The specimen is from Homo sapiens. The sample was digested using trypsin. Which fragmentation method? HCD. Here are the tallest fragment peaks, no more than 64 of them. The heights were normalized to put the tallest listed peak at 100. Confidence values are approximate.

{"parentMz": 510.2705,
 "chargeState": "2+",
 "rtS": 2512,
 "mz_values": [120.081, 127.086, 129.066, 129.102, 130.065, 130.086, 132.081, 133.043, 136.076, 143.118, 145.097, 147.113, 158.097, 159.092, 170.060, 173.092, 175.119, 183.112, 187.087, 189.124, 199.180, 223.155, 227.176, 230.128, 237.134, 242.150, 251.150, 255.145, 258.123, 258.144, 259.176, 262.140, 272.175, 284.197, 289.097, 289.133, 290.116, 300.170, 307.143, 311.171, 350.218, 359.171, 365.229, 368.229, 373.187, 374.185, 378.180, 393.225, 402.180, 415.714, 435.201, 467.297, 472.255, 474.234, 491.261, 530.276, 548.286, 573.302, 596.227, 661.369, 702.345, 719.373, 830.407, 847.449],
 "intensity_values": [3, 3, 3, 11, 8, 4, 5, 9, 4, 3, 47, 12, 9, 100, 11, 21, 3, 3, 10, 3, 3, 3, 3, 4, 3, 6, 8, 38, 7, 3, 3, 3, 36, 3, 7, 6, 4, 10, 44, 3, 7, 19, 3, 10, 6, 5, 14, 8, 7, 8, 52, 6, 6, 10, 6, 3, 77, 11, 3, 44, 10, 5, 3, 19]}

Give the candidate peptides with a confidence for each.
TAWILGAC[Carbamidomethyl]K (99%)

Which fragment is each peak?
int GA = 129.066, y1-H2O = 129.102, y1-NH3 = 130.086, C(cam) immonium = 133.043, a2 = 145.097, y1 = 147.113, W immonium = 159.092, b2 = 173.092, int IL-CO = 199.180, int IL = 227.176, int AW-CO = 230.128, int LGA = 242.150, int AW = 258.123, int WI-CO = 272.175, int ILG = 284.197, int GAC[Carbamidomethyl] = 289.097, y2-H2O = 289.133, y2-NH3 = 290.116, int WI = 300.170, y2 = 307.143, b3 = 359.171, y3 = 378.180, int LGAC[Carbamidomethyl] = 402.180, y7-NH3^2 = 415.714, y4 = 435.201, b4 = 472.255, y5 = 548.286, y6 = 661.369, y7 = 847.449